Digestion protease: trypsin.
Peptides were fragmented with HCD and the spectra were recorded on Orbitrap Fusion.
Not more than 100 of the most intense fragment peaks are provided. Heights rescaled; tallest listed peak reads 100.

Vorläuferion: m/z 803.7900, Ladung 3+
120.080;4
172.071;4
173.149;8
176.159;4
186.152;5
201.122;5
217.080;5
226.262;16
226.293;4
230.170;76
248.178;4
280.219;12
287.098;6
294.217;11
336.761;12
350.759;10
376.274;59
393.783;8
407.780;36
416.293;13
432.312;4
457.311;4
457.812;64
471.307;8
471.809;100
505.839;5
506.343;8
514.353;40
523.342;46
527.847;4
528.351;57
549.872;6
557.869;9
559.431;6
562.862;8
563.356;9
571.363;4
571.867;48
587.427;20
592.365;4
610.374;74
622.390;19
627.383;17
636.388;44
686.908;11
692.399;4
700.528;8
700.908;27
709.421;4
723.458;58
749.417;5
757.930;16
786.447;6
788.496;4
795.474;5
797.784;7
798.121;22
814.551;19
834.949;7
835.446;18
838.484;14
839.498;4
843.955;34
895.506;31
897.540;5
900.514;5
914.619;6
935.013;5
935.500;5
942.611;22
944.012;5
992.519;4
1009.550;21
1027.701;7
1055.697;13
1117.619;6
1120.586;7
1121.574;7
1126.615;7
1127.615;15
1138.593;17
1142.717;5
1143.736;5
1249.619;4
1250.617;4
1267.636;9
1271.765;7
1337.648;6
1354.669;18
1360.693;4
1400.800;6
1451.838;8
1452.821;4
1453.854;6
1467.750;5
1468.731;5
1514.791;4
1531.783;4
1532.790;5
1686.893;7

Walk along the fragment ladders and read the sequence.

A precursor at m/z 803.7900 with charge 3+ means a neutral mass of 2408.348 Da.

y fragments, read from the C-terminus, starting with one water and one proton (19.018):
y1 376.274: +357.256 = K(+229.16)
y2 523.342: +147.068 = F
y3 610.374: +87.032 = S
y4 723.458: +113.084 = L/I
y5 838.484: +115.026 = D
y6 895.506: +57.022 = G
y7 1009.550: +114.044 = N
y8 1138.593: +129.043 = E
y9 1267.636: +129.043 = E
y10 1354.669: +87.033 = S
y11 1467.750: +113.081 = L/I
Spacing between the final y ion and MH+: 941.61 = residues not identified by this step

b-ion ladder, read starting at the N-terminus, from a single proton (1.007):
b1 587.427: +586.420 = K(+229.16) with the terminal +229.16
b3 814.551: +227.124 = a gap that fits A + R, or L/I + N, or Q + V (order open)
b4 942.611: +128.060 = Q
b5 1055.697: +113.086 = L/I
b6 1142.717: +87.020 = S
b7 1271.765: +129.048 = E
b8 1400.800: +129.035 = E
b 1686.893: +286.093 = residues not identified by this step

Result: [+229.1629]-K[+229.1629][gap 227.124]QLSEENGDLSFK[+229.1629], incomplete where a mass is shown. Any L could be I.

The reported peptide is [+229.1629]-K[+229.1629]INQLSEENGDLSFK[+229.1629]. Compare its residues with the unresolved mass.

227.124 = IN (calculated 227.127)
Peptide mass: 2408.352 Da (calculated).

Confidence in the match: 0.99
Marked peaks: [(376.27, "y1+"), (523.34, "y2+"), (610.37, "y3+"), (723.46, "y4+"), (838.48, "y5+"), (895.51, "y6+"), (1009.55, "y7+"), (1138.59, "y8+"), (1267.64, "y9+"), (1354.67, "y10+"), (1467.75, "y11+"), (587.43, "b1+"), (294.22, "b1++"), (350.76, "b2++"), (814.55, "b3+"), (407.78, "b3++"), (942.61, "b4+"), (471.81, "b4++"), (1055.70, "b5+"), (528.35, "b5++"), (1142.72, "b6+"), (571.87, "b6++"), (1271.77, "b7+"), (636.39, "b7++"), (1400.80, "b8+"), (700.91, "b8++"), (757.93, "b9++"), (786.45, "b10++"), (1686.89, "b11+"), (843.96, "b11++"), (944.01, "b13++"), (592.37, "y3-H2O+"), (992.52, "y7-NH3+"), (1120.59, "y8-H2O+"), (1121.57, "y8-NH3+"), (1249.62, "y9-H2O+"), (1250.62, "y9-NH3+"), (1337.65, "y10-NH3+"), (562.86, "b6-H2O++"), (563.36, "b6-NH3++"), (627.38, "b7-H2O++"), (692.40, "b8-NH3++"), (749.42, "b9-NH3++"), (834.95, "b11-H2O++"), (835.45, "b11-NH3++"), (935.01, "b13-H2O++"), (935.50, "b13-NH3++"), (559.43, "a1+"), (914.62, "a4+"), (1027.70, "a5+"), (797.78, "precursor-H2O+++"), (798.12, "precursor-NH3+++"), (172.07, "internal-NG"), (201.12, "internal-LS"), (217.08, "internal-SE"), (287.10, "internal-NGD"), (120.08, "Imm-F"), (230.17, "cleaved tag")]